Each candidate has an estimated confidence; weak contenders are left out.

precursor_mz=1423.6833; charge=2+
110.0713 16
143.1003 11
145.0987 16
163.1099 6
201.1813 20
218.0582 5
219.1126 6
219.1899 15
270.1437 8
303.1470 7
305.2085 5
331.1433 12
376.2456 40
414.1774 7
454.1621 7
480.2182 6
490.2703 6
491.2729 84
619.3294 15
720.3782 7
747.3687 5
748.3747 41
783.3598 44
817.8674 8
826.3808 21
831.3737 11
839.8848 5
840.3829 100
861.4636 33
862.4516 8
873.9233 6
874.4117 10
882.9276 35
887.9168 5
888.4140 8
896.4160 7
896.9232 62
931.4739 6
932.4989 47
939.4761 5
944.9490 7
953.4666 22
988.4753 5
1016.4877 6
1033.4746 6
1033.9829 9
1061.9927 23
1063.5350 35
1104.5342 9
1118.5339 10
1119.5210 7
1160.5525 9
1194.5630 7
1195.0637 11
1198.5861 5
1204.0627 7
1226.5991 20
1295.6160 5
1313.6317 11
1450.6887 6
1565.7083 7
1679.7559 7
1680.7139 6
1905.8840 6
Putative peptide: [+304.2054]-ADQELAMYSHDNIIC[+57.0215]GITSVAFS - 0.99
Calculated mass: 2845.3569 Da
Mass error: -1.7 ppm
Matched intensity: 72%
Bond coverage: 17 of 22
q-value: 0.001
Observed mass: 2845.352 Da
Residues the ladder does not order: T18-S23
Peak annotations:
110.0713 16 imm H
143.1003 11 unknown
145.0987 16 unknown
163.1099 6 unknown
201.1813 20 unknown
218.0582 5 C[+57.0215]G internal
219.1126 6 AF internal
219.1899 15 unknown
270.1437 8 unknown
303.1470 7 unknown
305.2085 5 unknown
331.1433 12 IC[+57.0215]G internal
376.2456 40 b1
414.1774 7 unknown
454.1621 7 unknown
480.2182 6 HDNI internal
490.2703 6 unknown
491.2729 84 b2
619.3294 15 b3
720.3782 7 a4
747.3687 5 unknown
748.3747 41 b4
783.3598 44 b11^2
817.8674 8 unknown
826.3808 21 unknown
831.3737 11 b12-H2O^2
839.8848 5 unknown
840.3829 100 b12^2
861.4636 33 b5
862.4516 8 unknown
873.9233 6 unknown
874.4117 10 unknown
882.9276 35 unknown
887.9168 5 b13-H2O^2
888.4140 8 b13-NH3^2
896.4160 7 unknown
896.9232 62 b13^2
931.4739 6 unknown
932.4989 47 b6
939.4761 5 unknown
944.9490 7 b14-NH3^2
953.4666 22 b14^2
988.4753 5 unknown
1016.4877 6 unknown
1033.4746 6 b15^2
1033.9829 9 b15^2 13C
1061.9927 23 b16^2
1063.5350 35 b7
1104.5342 9 unknown
1118.5339 10 b17^2
1119.5210 7 unknown
1160.5525 9 b18-NH3^2
1194.5630 7 unknown
1195.0637 11 unknown
1198.5861 5 unknown
1204.0627 7 b19-NH3^2
1226.5991 20 b8
1295.6160 5 b9-H2O
1313.6317 11 b9
1450.6887 6 b10
1565.7083 7 b11
1679.7559 7 b12
1680.7139 6 unknown
1905.8840 6 unknown

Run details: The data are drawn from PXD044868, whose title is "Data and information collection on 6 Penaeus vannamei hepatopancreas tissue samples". This sample is of Penaeus vannamei origin. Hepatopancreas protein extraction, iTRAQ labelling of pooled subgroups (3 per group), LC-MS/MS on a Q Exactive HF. The protease used was trypsin. The mass spectrometer was Q Exactive HF.